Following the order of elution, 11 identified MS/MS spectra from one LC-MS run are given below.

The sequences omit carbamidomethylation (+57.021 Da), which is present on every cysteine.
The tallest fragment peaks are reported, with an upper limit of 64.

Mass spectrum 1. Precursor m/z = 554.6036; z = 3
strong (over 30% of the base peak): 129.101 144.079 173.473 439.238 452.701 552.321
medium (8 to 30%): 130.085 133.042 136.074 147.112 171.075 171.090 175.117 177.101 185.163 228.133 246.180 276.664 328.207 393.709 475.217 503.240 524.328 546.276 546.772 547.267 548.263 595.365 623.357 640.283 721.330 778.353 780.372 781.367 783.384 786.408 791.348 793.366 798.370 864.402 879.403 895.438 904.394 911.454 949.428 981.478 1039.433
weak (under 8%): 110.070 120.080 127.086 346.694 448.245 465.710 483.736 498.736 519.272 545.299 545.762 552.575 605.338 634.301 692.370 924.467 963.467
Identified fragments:
- y1 +K, 147.11
- y2 +V, 246.18
- y5 +DGT, 519.27
- y6 +D, 634.30
- y7 +S, 721.33
- y8 +G, 778.35
- y9 +T, 879.40
- y10 +C, 1039.43
- b4, 439.24
- b5 +L, 552.32
- b5 2+, 276.66
- b6 +A, 623.36
- b7 +C, 783.38
- y1-H2O, 129.10
- y1-NH3, 130.09
- a5, 524.33
- a6, 595.37
- imm. C(cam), 133.04
Peptide call: RGPQLACTGSDDGTVK, probability 99%
Matched intensity: 35%; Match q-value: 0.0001; Order not shown by the fragments: R1-Q4, D12-T14

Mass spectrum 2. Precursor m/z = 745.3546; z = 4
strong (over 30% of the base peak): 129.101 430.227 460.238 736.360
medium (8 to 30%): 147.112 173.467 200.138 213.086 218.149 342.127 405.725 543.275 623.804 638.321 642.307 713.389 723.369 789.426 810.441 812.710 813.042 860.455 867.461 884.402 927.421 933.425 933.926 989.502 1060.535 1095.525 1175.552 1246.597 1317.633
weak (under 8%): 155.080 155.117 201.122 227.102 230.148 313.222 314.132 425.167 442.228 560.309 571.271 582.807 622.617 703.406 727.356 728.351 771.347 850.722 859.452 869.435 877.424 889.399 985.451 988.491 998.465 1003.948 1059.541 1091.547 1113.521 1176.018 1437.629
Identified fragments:
- y1 +K, 147.11
- y2 +A, 218.15
- y4 +PD, 430.23
- y6 +PD, 642.31
- y8 +NI, 869.44
- y9 +E, 998.47
- y10 +P, 1095.53
- y16 2+, 933.43
- y16 3+, 622.62
- y21 3+, 812.71
- y23 3+ +DD, 889.40
- b2 +AK, 200.14
- b3 +I, 313.22
- b5 +DD, 543.28
- b8 +PED, 884.40
- b9 +T, 985.45
- y1-H2O, 129.10
- y2-NH3, 201.12
- b13-NH3, 1437.63
- b16-NH3 2+, 933.93
- int DPE, 342.13
- int PDPD, 425.17
- int DTKP, 442.23
- int PEDTK, 571.27
- y21 3+ 13C, 813.04
Peptide call: AKIDDPEDTKPEDWDKPENIPDPDAK, probability 99%
Matched intensity: 45%; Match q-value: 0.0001; Order not shown by the fragments: A1-K2, P6-D8, P11-K16, N19-I20, P21-D22, P23-D24

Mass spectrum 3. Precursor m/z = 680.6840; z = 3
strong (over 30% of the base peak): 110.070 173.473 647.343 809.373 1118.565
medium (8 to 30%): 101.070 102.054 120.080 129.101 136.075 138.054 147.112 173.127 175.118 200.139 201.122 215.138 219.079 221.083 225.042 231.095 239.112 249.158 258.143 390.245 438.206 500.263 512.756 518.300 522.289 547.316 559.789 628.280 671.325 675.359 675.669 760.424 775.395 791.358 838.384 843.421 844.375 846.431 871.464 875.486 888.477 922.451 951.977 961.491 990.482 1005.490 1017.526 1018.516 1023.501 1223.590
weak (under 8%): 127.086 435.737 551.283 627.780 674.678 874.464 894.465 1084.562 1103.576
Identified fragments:
- y1 +R, 175.12
- y3 +SK, 390.25
- y4 +Q, 518.30
- y5 +E, 647.34
- y6 +L, 760.42
- y7 +Q, 888.48
- y8 +E, 1017.53
- y9 +T, 1118.57
- y9 2+, 559.79
- y16 2+, 951.98
- b2 +HT, 239.11
- b4 +QA, 438.21
- b7 +LEE, 809.37
- b8 +L, 922.45
- b9 +T, 1023.50
- y7-NH3, 871.46
- y7-H2O 2+, 435.74
- y8-H2O 2+, 500.26
- b7-H2O, 791.36
- b9-H2O, 1005.49
- a8, 894.47
- precursor-H2O 3+, 674.68
- int LT, 215.14
- int TE, 231.10
- imm. Q, 101.07
- imm. E, 102.05
- imm. H, 110.07
Peptide call: HTQALEELTEQLEQSKR, probability 99%
Matched intensity: 46%; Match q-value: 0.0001; Order not shown by the fragments: Q3-A4, L5-E7, S15-K16

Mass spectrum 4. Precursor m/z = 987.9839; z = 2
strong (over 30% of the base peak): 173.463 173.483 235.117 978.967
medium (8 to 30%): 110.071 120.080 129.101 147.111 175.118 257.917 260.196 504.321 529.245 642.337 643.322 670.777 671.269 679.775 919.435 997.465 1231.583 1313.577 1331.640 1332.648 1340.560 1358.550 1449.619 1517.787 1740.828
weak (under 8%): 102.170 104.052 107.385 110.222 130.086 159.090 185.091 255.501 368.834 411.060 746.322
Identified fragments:
- y1 +K, 147.11
- y2 +I, 260.20
- y4 +ML, 504.32
- y15, 1740.83
- y16 2+ +P, 919.44
- b2 +HP, 235.12
- b12, 1358.55
- b12 2+, 679.78
- y1-H2O, 129.10
- y1-NH3, 130.09
- b12-H2O, 1340.56
- b12-H2O 2+, 670.78
- b12-NH3 2+, 671.27
- precursor-H2O 2+, 978.97
- int PS, 185.09
- imm. M, 104.05
- imm. H, 110.07
Peptide call: HPSYNSNTLDNDIMLIK, probability 90%
Matched intensity: 48%; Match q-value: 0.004; Order not shown by the fragments: S3-D12, M14-L15

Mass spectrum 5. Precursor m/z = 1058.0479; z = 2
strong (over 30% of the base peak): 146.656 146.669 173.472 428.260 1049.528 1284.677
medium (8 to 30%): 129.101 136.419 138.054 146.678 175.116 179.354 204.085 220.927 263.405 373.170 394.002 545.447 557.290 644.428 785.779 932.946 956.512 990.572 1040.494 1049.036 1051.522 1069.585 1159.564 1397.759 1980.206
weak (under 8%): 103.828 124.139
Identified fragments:
- y1 +R, 175.12
- y4 +PVG, 428.26
- y5 +E, 557.29
- y9, 956.51
- y10 +I, 1069.59
- y12 +SQ, 1284.68
- y13 +L, 1397.76
- b11, 1159.56
- precursor-H2O 2+, 1049.04
- precursor-NH3 2+, 1049.53
Peptide call: KACADATLSQITANIEPVGR, probability 90%
Matched intensity: 34%; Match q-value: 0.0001; Order not shown by the fragments: K1-T7, S9-Q10, T12-I15, P17-G19

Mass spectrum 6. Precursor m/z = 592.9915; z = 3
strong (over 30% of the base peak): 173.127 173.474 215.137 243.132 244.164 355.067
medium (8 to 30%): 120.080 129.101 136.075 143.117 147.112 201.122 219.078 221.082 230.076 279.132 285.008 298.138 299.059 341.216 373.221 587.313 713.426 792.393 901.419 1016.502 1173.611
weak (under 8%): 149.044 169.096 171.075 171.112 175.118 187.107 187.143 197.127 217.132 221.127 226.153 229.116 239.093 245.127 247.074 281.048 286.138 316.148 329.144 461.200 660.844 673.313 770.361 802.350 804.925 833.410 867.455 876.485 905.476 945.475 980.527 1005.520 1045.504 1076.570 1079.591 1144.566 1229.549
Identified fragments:
- y1 +K, 147.11
- y2 +P, 244.16
- y3 +P, 341.22
- y3 2+, 171.11
- y6 +PFK, 713.43
- y7 +Y, 876.49
- y9 +AE, 1076.57
- y10 +P, 1173.61
- y10 2+, 587.31
- y11 2+ +F, 660.84
- b2 +IE, 243.13
- y1-H2O, 129.10
- y2-H2O, 226.15
- a2, 215.14
- int PAE, 298.14
- int PFK, 373.22
- int PAEY, 461.20
- imm. F, 120.08
- imm. Y, 136.08
Peptide call: IEITFPAEYPFKPPK, probability 99%
Matched intensity: 38%; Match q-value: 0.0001; Order not shown by the fragments: I1-E2, I3-T4, A7-E8, P10-K12

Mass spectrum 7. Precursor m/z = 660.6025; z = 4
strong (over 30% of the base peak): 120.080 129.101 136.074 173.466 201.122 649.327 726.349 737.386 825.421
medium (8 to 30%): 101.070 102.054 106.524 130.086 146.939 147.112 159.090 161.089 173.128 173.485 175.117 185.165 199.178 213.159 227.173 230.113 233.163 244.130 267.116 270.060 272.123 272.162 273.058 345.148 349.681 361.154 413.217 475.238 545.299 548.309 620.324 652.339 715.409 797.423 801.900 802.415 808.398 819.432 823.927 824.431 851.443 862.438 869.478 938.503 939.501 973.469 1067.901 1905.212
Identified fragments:
- y1 +K, 147.11
- y5, 548.31
- y8 +HAI, 869.48
- y12 2+, 652.34
- y14 2+ +GL, 737.39
- y15 2+ +E, 801.90
- y16 2+ +V, 851.44
- b2 +VI, 213.16
- b6, 726.35
- b7 +V, 825.42
- b7 2+, 413.22
- b8 +I, 938.50
- y1-H2O, 129.10
- y1-NH3, 130.09
- y7-NH3, 715.41
- b7-NH3, 808.40
- a2, 185.17
- a7, 797.42
- imm. Q, 101.07
- imm. E, 102.05
- imm. F, 120.08
- b8 13C, 939.50
Peptide call: VIHDNFVIVEGLM(ox)STVHAITATQK, probability 90%
Matched intensity: 48%; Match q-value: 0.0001; Order not shown by the fragments: V1-I2, H3-F6, G11-L12, M13-V16, H17-I19, T20-Q23

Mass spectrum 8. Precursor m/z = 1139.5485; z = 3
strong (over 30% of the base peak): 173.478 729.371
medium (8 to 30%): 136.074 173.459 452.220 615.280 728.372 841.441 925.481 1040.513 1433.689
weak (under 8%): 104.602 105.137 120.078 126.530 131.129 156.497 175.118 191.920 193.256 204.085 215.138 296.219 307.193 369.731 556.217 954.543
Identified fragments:
- y1 +R, 175.12
- y3 +NY, 452.22
- y4 +Y, 615.28
- y5 +L, 728.37
- y6 +I, 841.44
- y7 +I, 954.54
- y12, 1433.69
- b7, 729.37
- b9 +PV, 925.48
- b10 +D, 1040.51
- a2, 215.14
- imm. F, 120.08
- imm. Y, 136.07
Peptide call: IEGSDKVPVDPSTYGQFYGGDSYIILYNYR, probability 90%
Matched intensity: 43%; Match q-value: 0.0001; Order not shown by the fragments: I1-V7, P8-V9, P11-Y18, G19-Y23, N28-Y29

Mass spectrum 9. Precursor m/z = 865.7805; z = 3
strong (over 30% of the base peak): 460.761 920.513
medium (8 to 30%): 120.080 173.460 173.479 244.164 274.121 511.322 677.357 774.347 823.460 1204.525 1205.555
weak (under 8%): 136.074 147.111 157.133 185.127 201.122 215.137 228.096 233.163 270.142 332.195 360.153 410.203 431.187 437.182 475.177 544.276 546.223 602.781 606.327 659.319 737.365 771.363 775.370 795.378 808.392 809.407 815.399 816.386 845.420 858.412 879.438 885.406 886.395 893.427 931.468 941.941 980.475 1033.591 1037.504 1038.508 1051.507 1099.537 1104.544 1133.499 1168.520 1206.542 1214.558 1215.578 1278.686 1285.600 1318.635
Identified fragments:
- y1 +K, 147.11
- y2 +P, 244.16
- y5 +PVA, 511.32
- y8 +PSQ, 823.46
- y9 +P, 920.51
- y9 2+, 460.76
- y10 +L, 1033.59
- y13 +SGT, 1278.69
- b6, 659.32
- b7 +D, 774.35
- b10 +PFD, 1133.50
- b11 +A, 1204.53
- b3-H2O, 270.14
- int AL-CO, 157.13
- int AL, 185.13
- int LS, 201.12
- int TL, 215.14
- int DPF, 360.15
- int PPSQ, 410.20
- int PFDA, 431.19
- int DPFD, 475.18
- int PFDAL, 544.28
- imm. F, 120.08
Peptide call: VSTEELDPFDALSGTLPPSQPVAPK, probability 90%
Matched intensity: 52%; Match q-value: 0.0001; Order not shown by the fragments: V1-L6, P8-D10, S13-T15, P18-Q20, P21-A23

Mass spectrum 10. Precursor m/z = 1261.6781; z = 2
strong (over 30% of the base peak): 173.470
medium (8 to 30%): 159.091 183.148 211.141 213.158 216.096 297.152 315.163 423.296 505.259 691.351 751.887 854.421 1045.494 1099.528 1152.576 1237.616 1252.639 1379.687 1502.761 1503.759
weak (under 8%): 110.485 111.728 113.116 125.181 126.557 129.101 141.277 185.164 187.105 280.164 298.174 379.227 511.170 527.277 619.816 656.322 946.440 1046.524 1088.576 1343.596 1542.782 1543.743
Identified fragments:
- y5, 505.26
- y7 +SV, 691.35
- y8 +Y, 854.42
- y11 +GQL, 1152.58
- y14 +YQV, 1542.78
- b2 +VI, 213.16
- b4 +LP, 423.30
- y1-H2O, 129.10
- a2, 185.16
- int PIS-H2O, 280.16
- int PIS, 298.17
Peptide call: VILPISVEEYQVGQLYSVAEASK, probability 90%
Matched intensity: 26%; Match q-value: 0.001; Order not shown by the fragments: V1-I2, L3-P4, I5-E9, Y10-V12, G13-L15, S17-V18, A19-K23

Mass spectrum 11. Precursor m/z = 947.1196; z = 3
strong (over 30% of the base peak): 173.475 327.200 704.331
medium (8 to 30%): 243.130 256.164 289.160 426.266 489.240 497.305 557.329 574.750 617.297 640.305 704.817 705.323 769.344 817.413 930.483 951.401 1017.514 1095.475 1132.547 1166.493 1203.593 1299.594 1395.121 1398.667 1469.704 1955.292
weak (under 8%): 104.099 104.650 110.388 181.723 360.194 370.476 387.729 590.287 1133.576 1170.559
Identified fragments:
- y3 +GGR, 289.16
- y4 +A, 360.19
- y5 +E, 489.24
- y6 +Q, 617.30
- y7 +S, 704.33
- y8 +L, 817.41
- y9 +L, 930.48
- y10 +S, 1017.51
- y11 +D, 1132.55
- y12 +A, 1203.59
- b9, 951.40
- b11 +GS, 1095.48
- b12 +A, 1166.49
Peptide call: YPGGYDANLGSALEEVADSLLSQEAGGR, probability 90%
Matched intensity: 33%; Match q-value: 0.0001; Order not shown by the fragments: Y1-L9, G10-S11, L13-V16, G26-R28

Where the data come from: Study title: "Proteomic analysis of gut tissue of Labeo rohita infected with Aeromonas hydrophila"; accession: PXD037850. organism=Labeo rohita. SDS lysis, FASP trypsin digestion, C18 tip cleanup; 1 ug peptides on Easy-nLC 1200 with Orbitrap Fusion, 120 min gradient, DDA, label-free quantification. Experimental condition: material: intestine tissue; treatment: vehicle (PBS injection); time: 48 hours post infection. Proteins were subjected to digestion with trypsin. Fragment spectra were generated by HCD and measured on Orbitrap Fusion.